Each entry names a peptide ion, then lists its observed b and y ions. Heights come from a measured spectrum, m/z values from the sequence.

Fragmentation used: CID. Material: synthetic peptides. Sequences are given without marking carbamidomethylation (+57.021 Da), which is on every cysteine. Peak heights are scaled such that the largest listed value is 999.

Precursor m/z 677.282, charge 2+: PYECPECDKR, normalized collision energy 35
mz:261.123 ab:186 = b(2)+
mz:303.214 ab:666 = y(2)+
mz:354.161 ab:3 = y(5)++
mz:390.166 ab:281 = b(3)+
mz:402.687 ab:14 = y(6)++
mz:418.241 ab:24 = y(3)+
mz:482.702 ab:121 = y(7)++
mz:547.224 ab:270 = y(8)++
mz:550.197 ab:333 = b(4)+
mz:578.271 ab:137 = y(4)+
mz:590.226 ab:20 = b(9)++
mz:628.755 ab:566 = y(9)++
mz:707.314 ab:18 = y(5)+
mz:776.292 ab:62 = b(6)+
mz:804.367 ab:999 = y(6)+
mz:936.323 ab:8 = b(7)+
mz:964.398 ab:691 = y(7)+
mz:1051.350 ab:981 = b(8)+
mz:1093.440 ab:346 = y(8)+
mz:1179.445 ab:175 = b(9)+
mz:1256.503 ab:45 = y(9)+

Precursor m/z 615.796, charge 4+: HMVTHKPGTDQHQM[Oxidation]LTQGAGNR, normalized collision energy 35
mz:175.119 ab:1 = y(1)+
mz:202.765 ab:1 = b(5)+++
mz:209.114 ab:10 = y(4)++
mz:235.115 ab:2 = b(4)++
mz:245.464 ab:9 = b(6)+++
mz:269.107 ab:93 = b(2)+
mz:277.815 ab:2 = b(7)+++
mz:289.162 ab:4 = y(2)+
mz:301.654 ab:15 = y(6)++
mz:303.644 ab:4 = b(5)++
mz:330.504 ab:6 = b(9)+++
mz:346.183 ab:22 = y(3)+
mz:352.178 ab:14 = y(7)++
mz:367.692 ab:455 = b(6)++
mz:368.175 ab:455 = b(3)+
mz:368.847 ab:38 = b(10)+++
mz:410.200 ab:8 = y(11)+++
mz:411.533 ab:9 = b(11)+++
mz:416.218 ab:21 = b(7)++
mz:417.220 ab:18 = y(4)+
mz:444.729 ab:7 = b(8)++
mz:457.219 ab:21 = b(12)+++
mz:469.223 ab:49 = b(4)+
mz:474.242 ab:129 = y(5)+
mz:482.237 ab:16 = y(9)++
mz:491.228 ab:14 = y(13)+++
mz:495.253 ab:19 = b(9)++
mz:499.905 ab:93 = b(13)+++
mz:546.267 ab:53 = y(10)++
mz:548.917 ab:190 = b(14)+++
mz:552.766 ab:248 = b(10)++
mz:576.269 ab:539 = y(16)+++
mz:586.612 ab:64 = b(15)+++
mz:602.300 ab:137 = y(6)+
mz:614.796 ab:1 = y(11)++
mz:618.967 ab:8 = y(17)+++
mz:620.294 ab:4 = b(16)+++
mz:662.981 ab:98 = b(17)+++
mz:664.654 ab:26 = y(18)+++
mz:678.826 ab:228 = y(12)++
mz:681.988 ab:32 = b(18)+++
mz:685.325 ab:103 = b(12)++
mz:698.336 ab:81 = y(19)+++
mz:703.348 ab:107 = y(7)+
mz:705.667 ab:24 = b(19)+++
mz:724.674 ab:9 = b(20)+++
mz:731.359 ab:345 = y(20)+++
mz:734.377 ab:178 = b(6)+
mz:736.339 ab:41 = y(13)++
mz:749.354 ab:27 = b(13)++
mz:762.688 ab:27 = b(21)+++
mz:775.039 ab:207 = y(21)+++
mz:786.863 ab:40 = y(14)++
mz:815.374 ab:67 = y(15)++
mz:816.432 ab:67 = y(8)+
mz:822.872 ab:23 = b(14)++
mz:863.900 ab:999 = y(16)++
mz:879.414 ab:21 = b(15)++
mz:888.451 ab:13 = b(8)+
mz:927.947 ab:9 = y(17)++
mz:963.468 ab:31 = y(9)+
mz:989.499 ab:8 = b(9)+
mz:996.477 ab:8 = y(18)++
mz:1022.478 ab:7 = b(18)++
mz:1086.507 ab:1 = b(20)++
mz:1091.526 ab:9 = y(10)+
mz:1162.055 ab:1 = y(21)++
mz:1228.585 ab:2 = y(11)+
mz:1356.644 ab:4 = y(12)+

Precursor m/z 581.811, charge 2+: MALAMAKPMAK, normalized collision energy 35
mz:203.085 ab:215 = b(2)+
mz:218.150 ab:41 = y(2)+
mz:316.169 ab:424 = b(3)+
mz:323.191 ab:6 = y(6)++
mz:349.190 ab:25 = y(3)+
mz:359.193 ab:96 = b(7)++
mz:387.206 ab:227 = b(4)+
mz:388.712 ab:90 = y(7)++
mz:424.230 ab:285 = y(8)++
mz:446.243 ab:509 = y(4)+
mz:473.240 ab:89 = b(9)++
mz:480.772 ab:999 = y(9)++
mz:516.291 ab:321 = y(10)++
mz:518.247 ab:186 = b(5)+
mz:574.338 ab:311 = y(5)+
mz:589.284 ab:96 = b(6)+
mz:645.375 ab:740 = y(6)+
mz:717.379 ab:56 = b(7)+
mz:776.416 ab:896 = y(7)+
mz:814.431 ab:36 = b(8)+
mz:847.453 ab:711 = y(8)+
mz:945.472 ab:79 = b(9)+
mz:960.537 ab:211 = y(9)+
mz:1016.509 ab:209 = b(10)+
mz:1031.574 ab:60 = y(10)+